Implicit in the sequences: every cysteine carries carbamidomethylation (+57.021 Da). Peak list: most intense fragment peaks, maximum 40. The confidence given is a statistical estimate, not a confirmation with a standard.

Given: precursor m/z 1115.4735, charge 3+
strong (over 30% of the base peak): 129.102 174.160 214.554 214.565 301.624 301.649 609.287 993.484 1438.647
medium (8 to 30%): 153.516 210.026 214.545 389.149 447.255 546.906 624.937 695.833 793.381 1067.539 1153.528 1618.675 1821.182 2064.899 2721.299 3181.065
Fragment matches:
  129.102 y1-H2O
  389.149 b3
  609.287 y5
  993.484 y9
  1153.528 y10
  1438.647 y13
Best match: VCEVDESNTPLCVCQDPSTCPTSVGEFEK
Match probability: 0.60

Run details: organism=Xenopus laevis. Experimental condition: material: calvaria bone (frontoparietal); time: stage NF60 (metamorphic tadpole). Peptides were generated by digestion with trypsin. Measured on Q Exactive HF-X. The software merged each recognised isotope cluster into one peak at charge 1.